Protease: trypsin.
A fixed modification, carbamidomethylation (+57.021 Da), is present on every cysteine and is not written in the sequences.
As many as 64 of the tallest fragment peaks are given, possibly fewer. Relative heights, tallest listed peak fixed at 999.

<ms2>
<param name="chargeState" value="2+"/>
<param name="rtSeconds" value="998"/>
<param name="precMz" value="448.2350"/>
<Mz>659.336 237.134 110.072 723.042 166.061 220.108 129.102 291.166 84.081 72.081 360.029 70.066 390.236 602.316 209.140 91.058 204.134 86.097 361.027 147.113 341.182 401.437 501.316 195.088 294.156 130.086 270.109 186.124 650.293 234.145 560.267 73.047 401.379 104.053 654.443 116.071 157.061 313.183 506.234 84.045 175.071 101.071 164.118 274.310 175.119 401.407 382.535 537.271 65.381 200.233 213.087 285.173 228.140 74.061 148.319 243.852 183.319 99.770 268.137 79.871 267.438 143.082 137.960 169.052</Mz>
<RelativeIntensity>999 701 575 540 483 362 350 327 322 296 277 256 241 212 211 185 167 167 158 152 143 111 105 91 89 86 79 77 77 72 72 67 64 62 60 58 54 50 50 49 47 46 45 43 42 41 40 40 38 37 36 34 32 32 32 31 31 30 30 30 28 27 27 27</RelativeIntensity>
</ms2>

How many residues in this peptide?
Peptide length = 9 residues.

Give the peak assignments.
imm P at 70.066; imm V at 72.081; imm K-NH3 at 84.081; imm H at 110.072; y1-H2O at 129.102; y1-NH3 at 130.086; y1 at 147.113; y2-H2O at 186.124; int. HG at 195.088; y2 at 204.134; a2 at 209.140; int. PD at 213.087; b2 at 237.134; int. GPD at 270.109; y3 at 291.166; b3 at 294.156; y4 at 390.236; b5 at 506.234; y6 at 602.316; y7 at 659.336

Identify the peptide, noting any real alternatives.
VHGPDVSGK
Confidence in the match: confident

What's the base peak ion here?
Peak at m/z 659.336, assigned y7: the last 7 residues (GPDVSGK), charge 1+.

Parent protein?
Neuroblast differentiation-associated protein AHNAK (A0A913KUR9), residues 507 to 515.

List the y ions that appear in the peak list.
y1, y2, y3, y4, y6 and y7.

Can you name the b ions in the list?
b2, b3 and b5.